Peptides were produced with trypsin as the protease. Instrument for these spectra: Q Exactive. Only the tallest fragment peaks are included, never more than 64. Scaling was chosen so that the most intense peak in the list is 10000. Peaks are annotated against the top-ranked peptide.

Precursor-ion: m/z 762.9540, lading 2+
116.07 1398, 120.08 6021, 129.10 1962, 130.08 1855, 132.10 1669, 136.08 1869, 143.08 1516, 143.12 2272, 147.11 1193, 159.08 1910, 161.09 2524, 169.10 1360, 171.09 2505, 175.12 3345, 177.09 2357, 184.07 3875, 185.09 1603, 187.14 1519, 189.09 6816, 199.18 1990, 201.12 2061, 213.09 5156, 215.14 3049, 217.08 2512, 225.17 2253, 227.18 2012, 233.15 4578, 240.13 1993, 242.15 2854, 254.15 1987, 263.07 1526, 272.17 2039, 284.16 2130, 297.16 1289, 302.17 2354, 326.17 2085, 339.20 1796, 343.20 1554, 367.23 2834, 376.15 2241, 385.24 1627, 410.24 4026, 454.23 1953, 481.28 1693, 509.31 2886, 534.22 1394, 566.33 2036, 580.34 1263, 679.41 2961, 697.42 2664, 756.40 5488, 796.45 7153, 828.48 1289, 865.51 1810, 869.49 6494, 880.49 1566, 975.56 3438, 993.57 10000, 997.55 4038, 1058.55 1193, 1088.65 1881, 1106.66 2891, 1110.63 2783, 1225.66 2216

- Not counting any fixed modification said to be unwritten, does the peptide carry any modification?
  No modifications to list.

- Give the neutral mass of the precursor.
  Subtract 1.00728 from the m/z and multiply the result by 2: 1523.893 Da.

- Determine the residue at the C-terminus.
  Leucine or isoleucine, L/I.

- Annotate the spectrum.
  * 132.10 = y1
* 233.15 = y2
* 828.48 = y9
* 227.18 = b2
* 385.24 = b4
* 697.42 = b7
* 865.51 = b9
* 993.57 = b11
* 1106.66 = b12
* 215.14 = y2-H2O
* 302.17 = y3-H2O
* 367.23 = b4-H2O
* 679.41 = b7-H2O
* 975.56 = b11-H2O
* 1088.65 = b12-H2O
* 199.18 = a2
* 240.13 = int. APA
* 242.15 = int. AGL
* 297.16 = int. QAP
* 343.20 = int. TIQ
* 410.24 = int. IQAP
* 509.31 = int. PAAGLV

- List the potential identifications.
  LLGTIQAPAAGLVSTL
P(correct): 99%
Also possible: none found

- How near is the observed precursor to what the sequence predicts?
  The m/z calculates to 762.9534, so the error is +0.8 ppm.

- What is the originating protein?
  Large ribosomal subunit protein uL10c (LOC112286105, A9TBU0, Physcomitrium patens), residues 184 to 199.

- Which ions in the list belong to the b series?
  b2, b4, b7, b9, b11 and b12.